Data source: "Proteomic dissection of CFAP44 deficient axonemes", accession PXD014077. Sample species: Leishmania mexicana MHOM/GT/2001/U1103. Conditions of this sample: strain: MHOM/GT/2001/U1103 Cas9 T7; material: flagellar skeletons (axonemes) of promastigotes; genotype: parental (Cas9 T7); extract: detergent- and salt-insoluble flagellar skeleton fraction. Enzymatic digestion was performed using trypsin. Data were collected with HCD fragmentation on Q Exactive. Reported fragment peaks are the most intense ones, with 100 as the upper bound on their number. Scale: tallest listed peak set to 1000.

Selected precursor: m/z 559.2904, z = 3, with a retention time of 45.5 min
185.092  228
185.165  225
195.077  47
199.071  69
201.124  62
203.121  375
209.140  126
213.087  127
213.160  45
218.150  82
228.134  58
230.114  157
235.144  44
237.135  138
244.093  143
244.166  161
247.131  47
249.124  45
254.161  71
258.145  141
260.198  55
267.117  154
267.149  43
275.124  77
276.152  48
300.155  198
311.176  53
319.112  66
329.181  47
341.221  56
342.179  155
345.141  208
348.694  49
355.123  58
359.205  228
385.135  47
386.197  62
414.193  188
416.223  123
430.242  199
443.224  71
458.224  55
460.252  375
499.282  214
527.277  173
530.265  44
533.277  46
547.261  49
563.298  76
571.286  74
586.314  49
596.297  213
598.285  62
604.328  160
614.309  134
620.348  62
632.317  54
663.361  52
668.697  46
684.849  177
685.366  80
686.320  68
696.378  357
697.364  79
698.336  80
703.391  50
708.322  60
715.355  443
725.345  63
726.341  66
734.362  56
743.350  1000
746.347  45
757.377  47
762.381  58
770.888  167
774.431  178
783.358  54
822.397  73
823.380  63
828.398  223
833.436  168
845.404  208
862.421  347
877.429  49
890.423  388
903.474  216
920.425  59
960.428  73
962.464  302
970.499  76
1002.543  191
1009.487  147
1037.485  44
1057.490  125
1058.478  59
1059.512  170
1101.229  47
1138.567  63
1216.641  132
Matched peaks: 218.150 y2 +AK | 604.328 y5 +KEE | 703.391 y6 +V | 774.431 y7 +A | 903.474 y8 +E | 1002.543 y9 +V | 1216.641 y11 +DV | 201.124 y2-NH3 | 329.181 y3-H2O | 458.224 y4-H2O | 586.314 y5-H2O | 203.121 a2
Suggested sequence: VMTQDVVEAVKEEAK
Estimated probability: 0.90
Molecular formula: C71H122N18O26S
Calculated mass: 1674.8498 Da
Precursor mass error: -0.3 ppm
Matched intensity: 12%
Species: Leishmania mexicana
Precursor neutral mass: 1674.849 Da